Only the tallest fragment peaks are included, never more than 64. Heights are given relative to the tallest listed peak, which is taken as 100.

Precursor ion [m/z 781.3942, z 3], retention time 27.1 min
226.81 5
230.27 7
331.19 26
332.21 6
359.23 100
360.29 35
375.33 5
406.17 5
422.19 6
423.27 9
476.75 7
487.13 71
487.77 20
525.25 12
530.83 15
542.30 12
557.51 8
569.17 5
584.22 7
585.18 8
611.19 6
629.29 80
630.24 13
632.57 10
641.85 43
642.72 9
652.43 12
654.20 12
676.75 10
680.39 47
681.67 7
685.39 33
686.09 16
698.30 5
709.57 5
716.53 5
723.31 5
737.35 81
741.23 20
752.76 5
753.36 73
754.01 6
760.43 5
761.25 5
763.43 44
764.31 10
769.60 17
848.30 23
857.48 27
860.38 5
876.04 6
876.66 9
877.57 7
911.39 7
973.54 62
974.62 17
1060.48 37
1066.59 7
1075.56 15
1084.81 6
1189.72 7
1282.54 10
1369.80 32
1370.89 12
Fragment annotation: {"y3": 375.33, "y9²⁺": 487.13, "b3-NH3": 525.25, "y10²⁺": 530.83, "b3": 542.30, "b4": 629.29, "b4 iso1": 630.24, "b10²⁺": 641.85, "b11²⁺": 685.39, "y14²⁺": 760.43, "y7-H2O": 761.25, "y16-H2O²⁺": 848.30, "y16²⁺": 857.48, "b15-H2O²⁺": 860.38, "y8": 876.66, "y9": 973.54, "y9 iso1": 974.62, "y10": 1060.48, "b19-H2O²⁺": 1075.56, "b19²⁺": 1084.81, "y11": 1189.72, "b10": 1282.54, "b11": 1369.80, "b11 iso1": 1370.89}
Top hit: (tmt)-AQLSPPSDQESPPSSETSIR
P(correct): 99%
Mods: a TMT 6/10/11-plex tag on the N-terminus
Elemental formula: C95[13C]4H161N26[15N]O38
Precursor mass error: +0.3 ppm
Matched intensity: 45%
Protein match: Chloride channel protein 2 (Clcn2, Q9R0A1)
Residues: 663-682
Taxon: Mus musculus
Measured neutral mass: 2341.161 Da

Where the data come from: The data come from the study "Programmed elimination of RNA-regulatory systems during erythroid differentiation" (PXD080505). Organisms in this study: Homo sapiens and Mus musculus. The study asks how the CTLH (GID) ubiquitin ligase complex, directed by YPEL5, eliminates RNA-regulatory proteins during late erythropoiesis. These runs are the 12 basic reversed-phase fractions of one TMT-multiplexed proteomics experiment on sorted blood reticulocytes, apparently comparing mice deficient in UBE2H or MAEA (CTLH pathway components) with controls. Recorded for this sample: material: sorted blood reticulocytes; method: TMT multiplexed, SPS-MS3 with FAIMS; fraction: BPRP fraction 08. Proteins were subjected to digestion with trypsin. These are CID spectra. Fragment masses are of low resolution, good to about 0.5 m/z.